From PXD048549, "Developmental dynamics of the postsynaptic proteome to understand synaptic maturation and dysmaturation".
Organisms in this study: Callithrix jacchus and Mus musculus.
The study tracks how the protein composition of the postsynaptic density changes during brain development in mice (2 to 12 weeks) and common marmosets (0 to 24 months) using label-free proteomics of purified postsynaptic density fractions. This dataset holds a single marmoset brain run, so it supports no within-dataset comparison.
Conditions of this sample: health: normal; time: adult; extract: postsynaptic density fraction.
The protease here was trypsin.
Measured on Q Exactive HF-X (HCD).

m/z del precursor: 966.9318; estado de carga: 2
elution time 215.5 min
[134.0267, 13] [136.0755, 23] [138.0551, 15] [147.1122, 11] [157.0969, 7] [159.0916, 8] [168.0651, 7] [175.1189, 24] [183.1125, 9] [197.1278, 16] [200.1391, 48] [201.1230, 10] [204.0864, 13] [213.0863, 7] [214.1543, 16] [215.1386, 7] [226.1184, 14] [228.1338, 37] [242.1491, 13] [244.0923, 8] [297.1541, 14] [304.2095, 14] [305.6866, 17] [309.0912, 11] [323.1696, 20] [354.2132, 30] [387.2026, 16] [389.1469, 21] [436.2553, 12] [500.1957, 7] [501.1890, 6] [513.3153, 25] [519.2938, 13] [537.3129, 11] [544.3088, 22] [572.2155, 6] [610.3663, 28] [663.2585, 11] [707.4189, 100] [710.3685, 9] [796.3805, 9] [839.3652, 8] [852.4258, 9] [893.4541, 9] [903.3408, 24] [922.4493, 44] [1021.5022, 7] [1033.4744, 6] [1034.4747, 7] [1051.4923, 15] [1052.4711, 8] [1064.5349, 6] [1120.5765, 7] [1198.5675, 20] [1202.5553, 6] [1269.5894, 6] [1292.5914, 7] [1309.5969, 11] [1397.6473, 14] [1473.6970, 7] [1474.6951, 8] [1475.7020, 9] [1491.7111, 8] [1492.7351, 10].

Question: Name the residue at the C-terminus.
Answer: Lysine (K).

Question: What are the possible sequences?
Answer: NLC(+58.01)FAQFEPDSAEYIK (prob. 0.90)

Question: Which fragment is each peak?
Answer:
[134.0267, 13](none) [136.0755, 23](immonium Y) [138.0551, 15](none) [147.1122, 11](y1) [157.0969, 7](none) [159.0916, 8](none) [168.0651, 7](none) [175.1189, 24](none) [183.1125, 9](none) [197.1278, 16](none) [200.1391, 48](a2) [201.1230, 10](none) [204.0864, 13](none) [213.0863, 7](none) [214.1543, 16](none) [215.1386, 7](none) [226.1184, 14](none) [228.1338, 37](b2) [242.1491, 13](none) [244.0923, 8](none) [297.1541, 14](none) [304.2095, 14](none) [305.6866, 17](none) [309.0912, 11](none) [323.1696, 20](none) [354.2132, 30](none) [387.2026, 16](none) [389.1469, 21](b3) [436.2553, 12](none) [500.1957, 7](PDSAE internal) [501.1890, 6](none) [513.3153, 25](none) [519.2938, 13](none) [537.3129, 11](none) [544.3088, 22](none) [572.2155, 6](none) [610.3663, 28](none) [663.2585, 11](PDSAEY internal) [707.4189, 100](none) [710.3685, 9](y6) [796.3805, 9](none) [839.3652, 8](none) [852.4258, 9](none) [893.4541, 9](none) [903.3408, 24](none) [922.4493, 44](y8) [1021.5022, 7](none) [1033.4744, 6](y9-H2O) [1034.4747, 7](y9-NH3) [1051.4923, 15](y9) [1052.4711, 8](none) [1064.5349, 6](none) [1120.5765, 7](none) [1198.5675, 20](y10) [1202.5553, 6](none) [1269.5894, 6](none) [1292.5914, 7](none) [1309.5969, 11](y11-NH3) [1397.6473, 14](y12) [1473.6970, 7](none) [1474.6951, 8](none) [1475.7020, 9](none) [1491.7111, 8](none) [1492.7351, 10](none).

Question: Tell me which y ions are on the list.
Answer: y1, y6, y8, y9, y10 and y12.